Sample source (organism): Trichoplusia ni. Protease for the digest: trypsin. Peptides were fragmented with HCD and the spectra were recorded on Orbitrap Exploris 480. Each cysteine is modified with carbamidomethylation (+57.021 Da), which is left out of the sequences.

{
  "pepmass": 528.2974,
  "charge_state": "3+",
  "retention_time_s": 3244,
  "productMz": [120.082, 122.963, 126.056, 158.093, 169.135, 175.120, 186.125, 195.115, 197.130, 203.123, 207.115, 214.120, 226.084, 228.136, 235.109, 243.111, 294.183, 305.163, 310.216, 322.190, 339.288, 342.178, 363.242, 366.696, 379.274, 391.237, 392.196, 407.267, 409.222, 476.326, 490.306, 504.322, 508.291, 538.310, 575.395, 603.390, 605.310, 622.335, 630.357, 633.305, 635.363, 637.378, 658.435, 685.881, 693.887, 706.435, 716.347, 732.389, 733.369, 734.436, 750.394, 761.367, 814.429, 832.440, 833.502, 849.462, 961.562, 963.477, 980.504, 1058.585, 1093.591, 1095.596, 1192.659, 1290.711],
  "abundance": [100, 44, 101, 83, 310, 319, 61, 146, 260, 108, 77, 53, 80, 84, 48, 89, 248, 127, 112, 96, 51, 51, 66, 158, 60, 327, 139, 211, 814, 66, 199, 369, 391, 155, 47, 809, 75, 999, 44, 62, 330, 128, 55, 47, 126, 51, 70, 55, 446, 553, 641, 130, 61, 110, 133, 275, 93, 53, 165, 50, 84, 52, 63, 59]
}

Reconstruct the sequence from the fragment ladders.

The precursor appears at m/z 528.2974 with charge 3+; its neutral mass is 1581.870 Da.

We read the y series from the C-terminus, starting from water plus a proton (19.018):
y1 175.120: +156.102 = R
y2 322.190: +147.070 = F
y3 409.222: +87.032 = S
y4 508.291: +99.069 = V
y5 622.335: +114.044 = N
y6 750.394: +128.059 = Q
y7 849.462: +99.068 = V
y8 980.504: +131.042 = M
y9 1093.591: +113.087 = L/I
y10 1192.659: +99.068 = V
Mass difference, last y ion to MH+: 390.22 = an unresolved gap

b series | from N-terminus | start H+ (1.007):
b2 197.130: +196.123 = possibly P + V (order not shown)
b3 294.183: +97.053 = P
b4 391.237: +97.054 = P
b5 490.306: +99.069 = V
b6 603.390: +113.084 = L/I
b7 734.436: +131.046 = M
b8 833.502: +99.066 = V
b9 961.562: +128.060 = Q

What the steps support is <gap 196.123>PPVLMVQNVSFR; they leave the rest open. I and L are not distinguished.

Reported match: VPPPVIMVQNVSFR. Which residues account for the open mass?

- VP: calculated 196.121, observed 196.123
Peptide mass: 1581.870 Da (calculated).

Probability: 0.95
Peak identities: 622.335 -> y(5) | 409.222 -> y(3) | 603.390 -> b(6) | 750.394 -> y(6) | 734.436 -> b(7) | 733.369 -> y(6)-NH3 | 508.291 -> y(4) | 504.322 -> int(PPPVI) | 635.363 -> int(PPPVIM) | 391.237 -> b(4) | 175.120 -> y(1) | 169.135 -> a(2) | 849.462 -> y(7) | 197.130 -> b(2) | 294.183 -> b(3) | 407.267 -> int(PPVI) | 490.306 -> b(5) | 980.504 -> y(8) | 366.696 -> y(6)-H2O 2+ | 538.310 -> int(PPVIM) | 195.115 -> int(PP) | 392.196 -> y(3)-NH3 | 833.502 -> b(8) | 637.378 -> int(PPVIMV) | 305.163 -> y(2)-NH3 | 693.887 -> y(12) 2+ | 310.216 -> int(PVI) | 832.440 -> y(7)-NH3 | 120.082 -> immonium F | 322.190 -> y(2) | 961.562 -> b(9) | 243.111 -> int(QN) | 1093.591 -> y(9) | 228.136 -> int(VQ) | 158.093 -> y(1)-NH3 | 207.115 -> int(SF-CO) | 605.310 -> y(5)-NH3 | 363.242 -> a(4) | 1192.659 -> y(10) | 186.125 -> int(NV-CO) | 732.389 -> y(6)-H2O | 963.477 -> y(8)-NH3 | 214.120 -> int(NV) | 706.435 -> a(7) | 342.178 -> int(VQN) | 1058.585 -> b(10)-NH3 | 235.109 -> int(SF) | 575.395 -> a(6)